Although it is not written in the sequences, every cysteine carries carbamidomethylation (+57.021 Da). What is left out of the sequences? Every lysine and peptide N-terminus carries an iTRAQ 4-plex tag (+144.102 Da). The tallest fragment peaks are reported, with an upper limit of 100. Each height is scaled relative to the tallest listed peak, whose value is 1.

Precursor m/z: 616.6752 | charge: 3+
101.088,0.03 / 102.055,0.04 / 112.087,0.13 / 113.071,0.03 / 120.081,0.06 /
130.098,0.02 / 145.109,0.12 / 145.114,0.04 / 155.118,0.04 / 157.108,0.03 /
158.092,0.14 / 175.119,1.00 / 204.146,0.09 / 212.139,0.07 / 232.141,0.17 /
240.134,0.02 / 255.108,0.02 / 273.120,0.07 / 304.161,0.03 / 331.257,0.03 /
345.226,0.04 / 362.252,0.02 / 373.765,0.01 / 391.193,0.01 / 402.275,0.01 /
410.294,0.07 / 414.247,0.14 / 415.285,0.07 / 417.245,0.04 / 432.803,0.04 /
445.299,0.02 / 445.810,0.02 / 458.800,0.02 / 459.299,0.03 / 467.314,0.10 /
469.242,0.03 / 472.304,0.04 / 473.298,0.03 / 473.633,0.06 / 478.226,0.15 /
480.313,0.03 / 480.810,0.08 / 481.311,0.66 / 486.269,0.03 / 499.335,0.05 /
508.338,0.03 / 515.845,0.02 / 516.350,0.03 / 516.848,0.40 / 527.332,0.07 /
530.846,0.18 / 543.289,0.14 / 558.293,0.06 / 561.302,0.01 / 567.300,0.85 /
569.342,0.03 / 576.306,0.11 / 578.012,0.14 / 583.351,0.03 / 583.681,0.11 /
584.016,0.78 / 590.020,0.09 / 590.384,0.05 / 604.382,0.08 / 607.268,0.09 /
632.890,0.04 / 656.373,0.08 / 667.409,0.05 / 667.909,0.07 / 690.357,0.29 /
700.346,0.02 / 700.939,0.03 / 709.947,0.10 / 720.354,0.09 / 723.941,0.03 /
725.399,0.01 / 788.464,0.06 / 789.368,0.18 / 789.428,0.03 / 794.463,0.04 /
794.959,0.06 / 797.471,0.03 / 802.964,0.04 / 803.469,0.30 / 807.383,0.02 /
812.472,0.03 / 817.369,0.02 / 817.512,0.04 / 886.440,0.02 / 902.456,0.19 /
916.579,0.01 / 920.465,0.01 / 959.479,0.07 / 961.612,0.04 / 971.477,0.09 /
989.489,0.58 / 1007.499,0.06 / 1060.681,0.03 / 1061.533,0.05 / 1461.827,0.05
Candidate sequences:
#1 KKGTNVFGS(ph)LER: 0.99
Modifications: phosphorylation on S9
Elemental formula: C70[13C]9H135N21[15N]3O24P
Calculated mass: 1847.0032 Da
Intensity explained: 42%
Bonds covered: 8 of 11
Source protein: Maternal embryonic leucine zipper kinase (Melk, Q61846)
Location: 513-524
Residues the ladder does not order: K1-G3, T4-N5
Labelled peaks: 102.055 = immonium E | 112.087 = immonium R-NH3 | 120.081 = immonium F | 145.109 = cleaved tag | 157.108 = y1-H2O+ | 158.092 = y1-NH3+ | 175.119 = y1+ | 255.108 = int GTN-H2O | 273.120 = int GTN | 304.161 = y2+ | 373.765 = b3++ | 415.285 = b4-H2O++ | 417.245 = y3+ | 472.304 = b5-H2O++ | 481.311 = b5++ | 486.269 = y4-H3PO4+ | 530.846 = b6++ | 543.289 = y5-H3PO4+ | 584.016 = precursor-H3PO4+++ | 604.382 = b7++ | 632.890 = b8++ | 690.357 = y6-H3PO4+ | 723.941 = b10-H3PO4++ | 788.464 = b11-H3PO4++ | 789.428 = y7-H3PO4+ | 961.612 = b5+ | 1060.681 = b6+ | 1061.533 = y10-H3PO4+

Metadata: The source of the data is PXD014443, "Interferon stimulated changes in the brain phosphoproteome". Taxon: Mus musculus. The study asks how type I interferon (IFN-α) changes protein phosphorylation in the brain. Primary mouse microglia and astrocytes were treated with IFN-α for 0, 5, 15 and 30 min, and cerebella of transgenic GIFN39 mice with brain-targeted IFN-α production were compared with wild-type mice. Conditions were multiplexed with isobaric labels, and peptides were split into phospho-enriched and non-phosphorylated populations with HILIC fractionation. Sample details: material: primary astrocytes; extract: singly phosphorylated peptides; fraction: 2. Proteins were digested with trypsin. Run on Q Exactive.